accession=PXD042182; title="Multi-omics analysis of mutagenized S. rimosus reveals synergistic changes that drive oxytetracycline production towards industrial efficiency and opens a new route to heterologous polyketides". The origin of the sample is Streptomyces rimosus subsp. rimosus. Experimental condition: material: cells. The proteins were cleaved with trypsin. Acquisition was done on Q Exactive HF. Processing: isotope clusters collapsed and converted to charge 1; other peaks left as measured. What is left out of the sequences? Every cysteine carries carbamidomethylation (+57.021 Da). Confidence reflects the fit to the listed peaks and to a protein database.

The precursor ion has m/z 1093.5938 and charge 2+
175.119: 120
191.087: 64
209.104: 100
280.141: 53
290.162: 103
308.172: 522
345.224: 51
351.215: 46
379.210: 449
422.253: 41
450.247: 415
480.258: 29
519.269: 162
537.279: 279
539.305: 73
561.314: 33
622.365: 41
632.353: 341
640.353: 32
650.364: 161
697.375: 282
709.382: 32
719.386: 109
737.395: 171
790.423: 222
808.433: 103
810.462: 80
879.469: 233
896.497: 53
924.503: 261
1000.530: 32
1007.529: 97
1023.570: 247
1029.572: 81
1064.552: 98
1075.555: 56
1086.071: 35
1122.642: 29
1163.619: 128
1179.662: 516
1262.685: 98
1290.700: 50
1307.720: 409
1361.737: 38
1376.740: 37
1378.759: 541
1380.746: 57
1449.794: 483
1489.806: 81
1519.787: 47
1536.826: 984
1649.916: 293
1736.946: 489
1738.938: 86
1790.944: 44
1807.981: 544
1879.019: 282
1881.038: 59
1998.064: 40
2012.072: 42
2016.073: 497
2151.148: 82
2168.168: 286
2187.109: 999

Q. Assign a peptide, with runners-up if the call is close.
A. AVHAASLSAAQGVVNIGTGHAVR
Match probability: 99%

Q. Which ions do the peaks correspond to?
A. 175.119 y1 +R; 345.224 y3 +AV; 539.305 y5 +GH; 640.353 y6 +T; 697.375 y7 +G; 810.462 y8 +I; 924.503 y9 +N; 1023.570 y10 +V; 1122.642 y11 +V; 1179.662 y12 +G; 1307.720 y13 +Q; 1378.759 y14 +A; 1449.794 y15 +A; 1536.826 y16 +S; 1649.916 y17 +L; 1736.946 y18 +S; 1807.981 y19 +A; 1879.019 y20 +A; 2016.073 y21 +H; 308.172 b3 +AVH; 379.210 b4 +A; 450.247 b5 +A; 537.279 b6 +S; 650.364 b7 +L; 737.395 b8 +S; 808.433 b9 +A; 879.469 b10 +A; 1007.529 b11 +Q; 1064.552 b12 +G; 1163.619 b13 +V; 1262.685 b14 +V; 1376.740 b15 +N; 1489.806 b16 +I; 2012.072 b22; 1290.700 y13-NH3; 1361.737 y14-NH3; 1519.787 y16-NH3; 1790.944 y19-NH3; 1998.064 y21-H2O; 290.162 b3-H2O; 519.269 b6-H2O; 632.353 b7-H2O; 719.386 b8-H2O; 790.423 b9-H2O; 351.215 a4; 422.253 a5; 622.365 a7; 209.104 internal HA; 280.141 internal HAA

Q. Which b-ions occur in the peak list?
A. b3, b4, b5, b6, b7, b8, b9, b10, b11, b12, b13, b14, b15, b16 and b22.

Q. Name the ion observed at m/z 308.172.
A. m/z 308.172 is due to b3, that is, the first 3 residues (AVH), charge 1+.

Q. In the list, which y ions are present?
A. y1, y3, y5, y6, y7, y8, y9, y10, y11, y12, y13, y14, y15, y16, y17, y18, y19, y20 and y21.

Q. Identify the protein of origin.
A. dTDP-6-deoxy-L-talose 4-dehydrogenase (NAD(P)(+)) (tal1, A0ABY3YZP2), residues 206 to 228.